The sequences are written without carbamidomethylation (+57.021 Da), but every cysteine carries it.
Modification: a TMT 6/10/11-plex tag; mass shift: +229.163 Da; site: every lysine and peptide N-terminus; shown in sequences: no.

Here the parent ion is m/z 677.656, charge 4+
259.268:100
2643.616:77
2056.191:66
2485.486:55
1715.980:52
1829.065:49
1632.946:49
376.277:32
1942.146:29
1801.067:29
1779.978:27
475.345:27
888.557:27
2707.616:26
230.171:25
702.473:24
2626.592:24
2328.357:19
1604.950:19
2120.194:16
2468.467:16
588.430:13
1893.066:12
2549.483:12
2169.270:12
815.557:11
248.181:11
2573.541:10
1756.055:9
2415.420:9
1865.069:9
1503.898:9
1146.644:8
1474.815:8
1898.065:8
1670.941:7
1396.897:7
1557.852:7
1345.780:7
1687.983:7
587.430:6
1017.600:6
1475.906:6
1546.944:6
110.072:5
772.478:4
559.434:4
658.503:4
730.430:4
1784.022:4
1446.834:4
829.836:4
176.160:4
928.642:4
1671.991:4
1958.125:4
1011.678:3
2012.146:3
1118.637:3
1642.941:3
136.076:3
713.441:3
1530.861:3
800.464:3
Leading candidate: KVSDEEKEM(ox)LLNLVK
Estimated probability: 99%
PTMs: oxidation on M9 | Molecular formula: C109[13C]16H215N23[15N]4O35S | Calculated monoisotopic mass: 2706.6013 Da | Intensity explained: 55% | Protein match: Spore coat protein W (cotW, Q08310) | Position in protein: 41-55 | Residues whose order the peaks leave open: V2-D4
Peak labels:
376.277: y1
475.345: y2
588.430: y3
702.473: y4
815.557: y5
928.642: y6
587.430: b1
888.557: b4
1017.600: b5
1146.644: b6
1503.898: b7
1632.946: b8
1779.978: b9
1893.066: b10
2120.194: b12
1011.678: y7-CH4SO
1958.125: y13-CH4SO
1715.980: b9-CH4SO
1829.065: b10-CH4SO
1942.146: b11-CH4SO
2056.191: b12-CH4SO
2169.270: b13-CH4SO
559.434: a1
658.503: a2
1475.906: a7
1604.950: a8
1865.069: a10
2707.616: precursor
230.171: cleaved tag

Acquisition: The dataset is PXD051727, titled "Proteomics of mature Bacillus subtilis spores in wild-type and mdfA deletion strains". Sample: Bacillus subtilis PY79. Experimental condition: strain: PY79; material: mature spores; extract: high pH reversed-phase peptide fraction; fraction: 6. The peptides come from proteins digested with trypsin. Instrument of acquisition: Orbitrap Fusion.